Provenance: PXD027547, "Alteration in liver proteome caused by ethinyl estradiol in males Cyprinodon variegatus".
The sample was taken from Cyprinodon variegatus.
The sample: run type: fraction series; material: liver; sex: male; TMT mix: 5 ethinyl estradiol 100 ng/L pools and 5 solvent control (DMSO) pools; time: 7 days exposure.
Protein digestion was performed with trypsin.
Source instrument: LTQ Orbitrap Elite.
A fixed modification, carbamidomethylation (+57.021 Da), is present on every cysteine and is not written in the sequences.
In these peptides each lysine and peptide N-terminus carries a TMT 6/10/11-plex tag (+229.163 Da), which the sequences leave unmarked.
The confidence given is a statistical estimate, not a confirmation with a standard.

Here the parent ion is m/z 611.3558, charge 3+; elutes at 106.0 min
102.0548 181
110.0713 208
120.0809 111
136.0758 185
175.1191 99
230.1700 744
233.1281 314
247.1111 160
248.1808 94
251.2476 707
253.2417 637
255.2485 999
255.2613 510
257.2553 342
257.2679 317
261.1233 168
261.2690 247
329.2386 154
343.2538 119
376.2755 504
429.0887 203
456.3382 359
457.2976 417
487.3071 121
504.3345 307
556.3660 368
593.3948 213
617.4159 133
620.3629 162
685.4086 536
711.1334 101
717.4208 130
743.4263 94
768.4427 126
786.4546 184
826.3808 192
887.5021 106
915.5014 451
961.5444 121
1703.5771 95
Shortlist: {"VQVETEVSNLQK": 0.99}
Modifications: only the fixed ones
Calculated monoisotopic mass: 1831.0457 Da
Intensity explained: 39%
Source protein: COP9 constitutive photomorphogenic homolog subunit 7A (A0A3Q2DJ05)
Location: 194-205
Organism: Cyprinodon variegatus
Order taken from the database: V7-N9
Ions assigned: 230.17 intact tag | 685.41 b4 | 376.28 y1 | 915.50 b6 | 457.30 b2 | 556.37 b3 | 504.33 y2 | 786.45 b5 | 102.05 imm(E) | 329.24 b1 | 617.42 y3 | 768.44 b5-H2O | 487.31 y2-NH3 | 887.50 a6